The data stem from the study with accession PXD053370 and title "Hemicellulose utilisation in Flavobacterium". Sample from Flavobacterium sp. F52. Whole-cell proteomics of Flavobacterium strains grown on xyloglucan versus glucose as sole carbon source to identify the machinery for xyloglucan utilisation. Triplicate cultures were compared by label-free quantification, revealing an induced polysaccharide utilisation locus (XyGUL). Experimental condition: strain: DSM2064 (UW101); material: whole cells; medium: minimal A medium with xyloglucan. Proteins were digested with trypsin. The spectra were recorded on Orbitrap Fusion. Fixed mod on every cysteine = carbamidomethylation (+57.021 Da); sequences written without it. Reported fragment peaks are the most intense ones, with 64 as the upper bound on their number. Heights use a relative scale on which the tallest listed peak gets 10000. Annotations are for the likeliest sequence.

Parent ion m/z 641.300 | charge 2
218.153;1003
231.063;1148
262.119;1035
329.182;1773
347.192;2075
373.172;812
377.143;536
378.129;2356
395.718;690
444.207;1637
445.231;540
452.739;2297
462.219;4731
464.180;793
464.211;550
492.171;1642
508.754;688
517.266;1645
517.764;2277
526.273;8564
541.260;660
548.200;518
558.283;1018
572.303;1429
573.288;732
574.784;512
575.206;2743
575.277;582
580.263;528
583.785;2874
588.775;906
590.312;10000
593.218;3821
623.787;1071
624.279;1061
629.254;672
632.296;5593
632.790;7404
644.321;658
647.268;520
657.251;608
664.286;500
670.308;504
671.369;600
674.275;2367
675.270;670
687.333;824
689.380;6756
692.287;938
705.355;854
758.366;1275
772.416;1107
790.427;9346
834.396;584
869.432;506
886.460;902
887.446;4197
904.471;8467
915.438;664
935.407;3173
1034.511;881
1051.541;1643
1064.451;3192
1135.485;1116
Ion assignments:
y3 347.192
y4 462.219
y5 590.312
y6 689.380
y7 790.427
y7^2 395.718
y8 904.471
y8^2 452.739
y9 1051.541
y9^2 526.273
y10^2 583.785
b2 231.063
b3 378.129
b4 492.171
b5 593.218
b6 692.287
b8 935.407
b9 1064.451
b10 1135.485
y3-18 329.182
y4-18 444.207
y5-18 572.303
y5-17 573.288
y6-18 671.369
y7-18 772.416
y8-18 886.460
y8-17 887.446
y9-17 1034.511
y9-18^2 517.266
y9-17^2 517.764
y10-18^2 574.784
y10-17^2 575.277
b5-18 575.206
b6-18 674.275
prec-18^2 632.296
prec-17^2 632.790
int. FN 262.119
int. KDE 373.172
int. DFN 377.143
Hits: {"DDFNTVKDEAK": "near certain"}
Monoisotopic mass: 1280.5885 Da
Explained intensity: 86%
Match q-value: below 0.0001
Neutral mass: 1280.585 Da
Residues whose order the peaks leave open: none